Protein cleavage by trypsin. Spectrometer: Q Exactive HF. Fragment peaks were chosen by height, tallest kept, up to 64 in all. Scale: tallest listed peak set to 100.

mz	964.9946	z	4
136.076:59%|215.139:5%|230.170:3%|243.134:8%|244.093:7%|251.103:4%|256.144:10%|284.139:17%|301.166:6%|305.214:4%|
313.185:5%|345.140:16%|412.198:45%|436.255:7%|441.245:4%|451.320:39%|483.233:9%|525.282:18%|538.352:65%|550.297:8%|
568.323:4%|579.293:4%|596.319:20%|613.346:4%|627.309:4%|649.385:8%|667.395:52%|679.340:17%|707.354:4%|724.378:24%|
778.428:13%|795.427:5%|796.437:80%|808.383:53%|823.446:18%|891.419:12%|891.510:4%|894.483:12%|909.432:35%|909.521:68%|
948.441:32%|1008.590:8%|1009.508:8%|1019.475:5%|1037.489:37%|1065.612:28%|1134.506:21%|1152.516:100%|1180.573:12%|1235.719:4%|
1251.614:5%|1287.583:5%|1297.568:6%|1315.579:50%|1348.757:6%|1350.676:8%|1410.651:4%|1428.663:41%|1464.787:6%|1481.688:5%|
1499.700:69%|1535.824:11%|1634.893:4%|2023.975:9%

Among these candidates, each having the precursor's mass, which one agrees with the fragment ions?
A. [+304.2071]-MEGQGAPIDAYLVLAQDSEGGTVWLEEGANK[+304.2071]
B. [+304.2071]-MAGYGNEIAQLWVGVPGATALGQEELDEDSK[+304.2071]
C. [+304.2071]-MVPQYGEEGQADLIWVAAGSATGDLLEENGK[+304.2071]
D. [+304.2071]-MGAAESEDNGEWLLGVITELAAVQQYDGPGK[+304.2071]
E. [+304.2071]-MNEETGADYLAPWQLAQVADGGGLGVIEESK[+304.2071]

[+304.2071]-MNEETGADYLAPWQLAQVADGGGLGVIEESK[+304.2071], option E. Matched b and y ions per candidate: 3 for A, 3 for B, 2 for C, 2 for D and 22 for E.

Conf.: 99%
Fragment ions: immonium Y (136.076), internal IE-CO (215.139), internal IE (243.134), internal NE (244.093), internal PW-CO (256.144), internal PW (284.139), whole tag (305.214), internal QLA (313.185), internal TGAD (345.140), internal PWQ (412.198), b1 (436.255), internal QLAQ (441.245), y1 (451.320), internal APWQ (483.233), internal PWQL (525.282), y2 (538.352), b2 (550.297), internal PWQLA (596.319), y3-H2O (649.385), y3 (667.395), b3 (679.340), y12-NH3(2+) (724.378), y4-H2O (778.428), y4 (796.437), b4 (808.383), b5-H2O (891.419), y5-H2O (891.510), b5 (909.432), y5 (909.521), b6-H2O (948.441), y6 (1008.590), b7-H2O (1019.475), b7 (1037.489), y7 (1065.612), b8-H2O (1134.506), b8 (1152.516), y9 (1235.719), a9 (1287.583), b9-H2O (1297.568), b9 (1315.579), b10-H2O (1410.651), b10 (1428.663), y12 (1464.787), b11-H2O (1481.688), b11 (1499.700), y13 (1535.824), y14 (1634.893), b15 (2023.975)